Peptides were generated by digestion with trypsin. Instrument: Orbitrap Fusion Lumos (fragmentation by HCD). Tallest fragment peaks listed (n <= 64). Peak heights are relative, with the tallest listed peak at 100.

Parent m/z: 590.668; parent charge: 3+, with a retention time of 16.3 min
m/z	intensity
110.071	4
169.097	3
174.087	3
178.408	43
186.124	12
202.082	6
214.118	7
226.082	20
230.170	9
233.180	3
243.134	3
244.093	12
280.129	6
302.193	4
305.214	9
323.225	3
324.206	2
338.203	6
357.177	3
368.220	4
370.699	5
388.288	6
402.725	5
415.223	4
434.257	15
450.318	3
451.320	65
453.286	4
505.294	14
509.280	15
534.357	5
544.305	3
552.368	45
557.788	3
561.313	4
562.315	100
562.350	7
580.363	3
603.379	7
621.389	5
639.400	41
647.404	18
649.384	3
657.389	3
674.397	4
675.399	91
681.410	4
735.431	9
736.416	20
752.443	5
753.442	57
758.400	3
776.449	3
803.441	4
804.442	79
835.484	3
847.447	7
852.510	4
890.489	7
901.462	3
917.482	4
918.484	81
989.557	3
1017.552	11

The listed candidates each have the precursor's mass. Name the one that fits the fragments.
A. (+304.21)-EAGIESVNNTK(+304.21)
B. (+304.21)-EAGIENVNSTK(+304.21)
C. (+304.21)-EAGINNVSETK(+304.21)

B ((+304.21)-EAGIENVNSTK(+304.21)).

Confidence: 99%
Assigned peaks: 562.315 = b3, 675.399 = b4, 918.484 = b6, 804.442 = b5, 451.320 = y1, 753.442 = y4, 552.368 = y2, 639.400 = y3, 736.416 = y4-NH3, 226.082 = int. EN-H2O, 647.404 = a4, 434.257 = b1, 505.294 = b2, 244.093 = int. EN, 186.124 = int. NV-CO, 1017.552 = b7, 735.431 = y4-H2O, 305.214 = intact tag, 890.489 = a6, 214.118 = int. NV, 202.082 = int. NS, 621.389 = y3-H2O, 534.357 = y2-H2O, 852.510 = y5, 368.220 = y4-H2O²⁺, 835.484 = y5-NH3, 357.177 = int. IEN, 776.449 = a5, 657.389 = b4-H2O, 544.305 = b3-H2O, 989.557 = a7, 174.087 = int. NS-CO, 901.462 = b6-NH3, 243.134 = int. IE